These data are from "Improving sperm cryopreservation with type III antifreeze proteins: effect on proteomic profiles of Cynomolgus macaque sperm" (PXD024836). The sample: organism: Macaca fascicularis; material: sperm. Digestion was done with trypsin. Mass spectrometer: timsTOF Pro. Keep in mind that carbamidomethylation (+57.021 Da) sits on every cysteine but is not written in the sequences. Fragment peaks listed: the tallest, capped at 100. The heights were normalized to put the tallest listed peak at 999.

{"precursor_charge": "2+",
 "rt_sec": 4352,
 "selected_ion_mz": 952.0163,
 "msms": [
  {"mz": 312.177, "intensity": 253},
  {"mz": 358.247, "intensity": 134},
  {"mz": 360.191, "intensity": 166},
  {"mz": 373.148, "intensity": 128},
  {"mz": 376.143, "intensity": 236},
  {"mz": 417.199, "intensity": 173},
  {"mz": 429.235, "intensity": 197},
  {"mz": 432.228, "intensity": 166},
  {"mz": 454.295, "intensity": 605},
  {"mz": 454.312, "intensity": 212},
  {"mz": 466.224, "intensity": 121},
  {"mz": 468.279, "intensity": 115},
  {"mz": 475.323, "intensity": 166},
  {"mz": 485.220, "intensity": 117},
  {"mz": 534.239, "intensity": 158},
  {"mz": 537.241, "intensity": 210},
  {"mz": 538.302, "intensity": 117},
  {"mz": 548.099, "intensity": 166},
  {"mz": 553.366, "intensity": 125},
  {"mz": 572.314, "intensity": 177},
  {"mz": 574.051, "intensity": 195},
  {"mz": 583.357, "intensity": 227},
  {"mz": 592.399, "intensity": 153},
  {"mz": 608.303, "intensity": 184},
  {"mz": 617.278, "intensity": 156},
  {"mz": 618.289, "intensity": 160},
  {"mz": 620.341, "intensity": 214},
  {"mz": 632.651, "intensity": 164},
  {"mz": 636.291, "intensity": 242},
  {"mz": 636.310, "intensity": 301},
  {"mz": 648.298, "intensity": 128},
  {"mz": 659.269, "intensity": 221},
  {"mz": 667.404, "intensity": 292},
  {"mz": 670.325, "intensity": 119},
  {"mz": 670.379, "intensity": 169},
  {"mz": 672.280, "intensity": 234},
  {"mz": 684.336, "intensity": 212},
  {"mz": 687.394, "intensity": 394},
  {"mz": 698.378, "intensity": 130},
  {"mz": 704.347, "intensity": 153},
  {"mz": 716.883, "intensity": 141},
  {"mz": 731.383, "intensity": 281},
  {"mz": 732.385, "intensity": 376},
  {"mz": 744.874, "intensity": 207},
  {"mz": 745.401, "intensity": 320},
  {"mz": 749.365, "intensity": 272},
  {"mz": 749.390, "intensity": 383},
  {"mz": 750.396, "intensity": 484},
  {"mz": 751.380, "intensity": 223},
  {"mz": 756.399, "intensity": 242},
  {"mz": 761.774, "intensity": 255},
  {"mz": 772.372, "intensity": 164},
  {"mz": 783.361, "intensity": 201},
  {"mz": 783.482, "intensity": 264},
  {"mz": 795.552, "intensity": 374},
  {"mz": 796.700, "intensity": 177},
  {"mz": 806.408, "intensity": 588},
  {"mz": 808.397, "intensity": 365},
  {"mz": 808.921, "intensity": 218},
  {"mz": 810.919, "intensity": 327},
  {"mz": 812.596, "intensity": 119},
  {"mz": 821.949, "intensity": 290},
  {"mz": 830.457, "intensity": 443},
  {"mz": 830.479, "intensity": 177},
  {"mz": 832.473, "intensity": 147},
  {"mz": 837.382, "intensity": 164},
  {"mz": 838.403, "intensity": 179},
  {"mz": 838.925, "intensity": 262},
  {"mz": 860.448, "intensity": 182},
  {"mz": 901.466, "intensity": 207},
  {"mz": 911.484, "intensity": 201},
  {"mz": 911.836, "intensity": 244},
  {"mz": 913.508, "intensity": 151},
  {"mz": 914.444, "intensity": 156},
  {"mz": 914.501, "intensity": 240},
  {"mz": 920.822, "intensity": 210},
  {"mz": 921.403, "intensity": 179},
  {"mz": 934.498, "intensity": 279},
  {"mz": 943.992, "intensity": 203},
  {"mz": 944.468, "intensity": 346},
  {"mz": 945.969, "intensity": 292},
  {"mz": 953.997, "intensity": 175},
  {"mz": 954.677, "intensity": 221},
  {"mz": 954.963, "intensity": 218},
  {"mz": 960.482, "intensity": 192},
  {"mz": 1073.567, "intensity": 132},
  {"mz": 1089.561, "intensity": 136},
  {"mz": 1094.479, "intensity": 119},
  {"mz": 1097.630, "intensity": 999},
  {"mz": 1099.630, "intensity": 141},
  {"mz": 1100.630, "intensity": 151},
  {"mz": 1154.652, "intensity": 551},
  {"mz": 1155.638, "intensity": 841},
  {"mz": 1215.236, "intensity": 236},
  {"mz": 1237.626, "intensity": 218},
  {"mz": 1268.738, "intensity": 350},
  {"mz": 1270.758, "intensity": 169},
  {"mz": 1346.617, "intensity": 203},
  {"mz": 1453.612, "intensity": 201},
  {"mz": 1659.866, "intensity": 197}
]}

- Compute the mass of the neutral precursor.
  In daltons, 1902.018, from (m/z − 1.00728) × 2.

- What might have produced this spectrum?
  LFEM[Oxidation]VLGPAVYNVPLPK
Reliability: very strong, 99%
Runners-up: -

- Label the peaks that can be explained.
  {"int. M[Oxidation]VL": 360.19, "y4": 454.30, "b4": 537.24, "y5": 553.37, "b5-H2O": 618.29, "b5": 636.31, "y6": 667.40, "b6-H2O": 731.38, "b6": 749.39, "b7": 806.41, "y15 2+": 821.95, "y7": 830.48, "b10": 1073.57, "y10": 1097.63, "y11": 1154.65, "b15": 1659.87}

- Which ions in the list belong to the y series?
  y4, y5, y6, y7, y10, y11 and y15.

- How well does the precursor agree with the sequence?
  The deviation from the calculated m/z of 952.0235 is -7.6 ppm.

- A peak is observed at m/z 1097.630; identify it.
  That peak, m/z 1097.630, is y10: the last 10 residues (PAVYNVPLPK), charge 1+.

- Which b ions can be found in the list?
  b4, b5, b6, b7, b10 and b15.